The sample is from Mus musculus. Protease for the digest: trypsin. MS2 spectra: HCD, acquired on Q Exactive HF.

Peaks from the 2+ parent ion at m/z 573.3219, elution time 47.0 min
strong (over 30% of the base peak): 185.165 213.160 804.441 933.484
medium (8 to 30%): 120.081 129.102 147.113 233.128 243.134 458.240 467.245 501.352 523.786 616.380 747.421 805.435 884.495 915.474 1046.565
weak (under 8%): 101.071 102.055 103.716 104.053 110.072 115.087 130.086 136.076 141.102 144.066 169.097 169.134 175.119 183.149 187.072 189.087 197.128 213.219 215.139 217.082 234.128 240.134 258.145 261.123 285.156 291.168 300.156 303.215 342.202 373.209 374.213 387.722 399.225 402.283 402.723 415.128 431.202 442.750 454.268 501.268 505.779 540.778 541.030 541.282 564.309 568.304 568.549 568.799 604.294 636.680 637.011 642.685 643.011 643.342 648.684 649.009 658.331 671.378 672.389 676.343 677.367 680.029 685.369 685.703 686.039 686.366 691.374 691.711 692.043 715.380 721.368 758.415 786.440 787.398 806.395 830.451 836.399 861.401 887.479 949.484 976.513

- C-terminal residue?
  Lysine [K].

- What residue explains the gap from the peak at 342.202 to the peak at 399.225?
  The two peaks differ by 57.023; this matches glycine (G), residue mass 57.021.

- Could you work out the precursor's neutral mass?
  1144.629 Da = 2 × (m/z − 1.00728).

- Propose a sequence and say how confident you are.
  VLEGMDVVRK (confidence 0.99)

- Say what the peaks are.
  147.113 y1+ | 303.215 y2+ | 402.283 y3+ | 501.352 y4+ | 616.380 y5+ | 747.421 y6+ | 374.213 y6++ | 804.441 y7+ | 402.723 y7++ | 933.484 y8+ | 467.245 y8++ | 1046.565 y9+ | 523.786 y9++ | 213.160 b2+ | 342.202 b3+ | 399.225 b4+ | 129.102 y1-H2O+ | 130.086 y1-NH3+ | 915.474 y8-H2O+ | 458.240 y8-H2O++ | 185.165 a2+ | 187.072 EG internal | 215.139 LE-CO internal | 243.134 LE internal | 300.156 LEG internal | 102.055 immonium E | 104.053 immonium M

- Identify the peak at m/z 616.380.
  Assignment for m/z 616.380: y5+, i.e. the last 5 residues (DVVRK), charge 1+.

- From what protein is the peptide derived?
  Peptidyl-prolyl cis-trans isomerase B (Ppib, P24369), residues 172 to 181.

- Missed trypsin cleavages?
  Cleavage was missed after R9, for a total of 1.